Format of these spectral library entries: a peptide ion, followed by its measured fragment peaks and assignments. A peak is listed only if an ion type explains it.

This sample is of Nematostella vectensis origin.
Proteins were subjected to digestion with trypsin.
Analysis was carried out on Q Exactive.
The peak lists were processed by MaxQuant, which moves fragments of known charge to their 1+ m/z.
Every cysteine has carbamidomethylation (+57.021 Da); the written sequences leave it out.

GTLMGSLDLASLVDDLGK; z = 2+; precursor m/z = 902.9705
254.149, 42 (b3-H2O)
272.161, 11 (b3)
547.265, 10 (b6)
846.462, 49 (y8)
917.497, 44 (y9)
959.509, 12 (b10)
1030.568, 36 (y10)
1145.616, 62 (y11)
1258.681, 27 (b13)
1402.750, 100 (y14)
How sure: very high, 99%

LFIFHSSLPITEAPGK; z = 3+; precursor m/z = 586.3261
129.102, 32 (y1-H2O)
130.086, 7 (y1-NH3)
147.113, 14 (y1)
183.149, 50 (internal-LP-CO)
201.123, 18 (internal-SL)
204.134, 15 (y2)
211.144, 16 (internal-LP)
233.165, 40 (a2)
261.160, 20 (b2)
285.133, 11 (internal-FH)
301.187, 100 (y3)
398.219, 17 (y8-NH3²⁺)
501.265, 10 (y5)
602.314, 78 (y6)
658.366, 9 (b5)
715.399, 29 (y7)
745.403, 14 (b6)
812.452, 84 (y8)
814.419, 30 (b7-H2O)
832.436, 25 (b7)
917.524, 17 (a8)
927.513, 17 (b8-H2O)
945.525, 30 (b8)
1099.598, 9 (y11)
1236.654, 15 (y12)
1496.813, 11 (y14)
How sure: very high, 99%

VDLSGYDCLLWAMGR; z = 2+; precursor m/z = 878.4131
136.076, 39 (imm Y)
159.092, 38 (imm W)
175.119, 15 (y1)
187.108, 14 (a2)
201.123, 23 (internal-LS)
215.102, 32 (b2)
229.118, 9 (internal-DL)
232.140, 34 (y2)
240.134, 17 (internal-LSG-H2O)
258.146, 8 (internal-LSG)
328.188, 15 (b3)
363.180, 40 (y3)
397.208, 9 (b4-H2O)
423.151, 8 (internal-SGYD)
434.218, 86 (y4)
620.297, 100 (y5)
733.382, 54 (y6)
846.465, 23 (y7)
1006.498, 62 (y8)
1121.521, 88 (y9)
1284.582, 38 (y10)
1341.607, 85 (y11)
1428.636, 81 (y12)
How sure: very high, 99%

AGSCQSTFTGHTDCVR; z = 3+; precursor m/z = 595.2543
129.066, 15 (b2)
133.043, 16 (imm C(cam))
175.119, 18 (y1)
289.096, 11 (internal-CQ)
394.177, 17 (y6²⁺)
650.292, 31 (y5)
704.818, 16 (y12²⁺)
787.352, 13 (y6)
844.376, 38 (y7)
945.419, 18 (y8)
1092.489, 36 (y9)
1193.534, 27 (y10)
1262.557, 19 (y11-H2O)
1280.566, 100 (y11)
1391.603, 96 (y12-NH3)
1568.658, 29 (y13)
1694.692, 12 (y15-H2O)
How sure: very high, 99%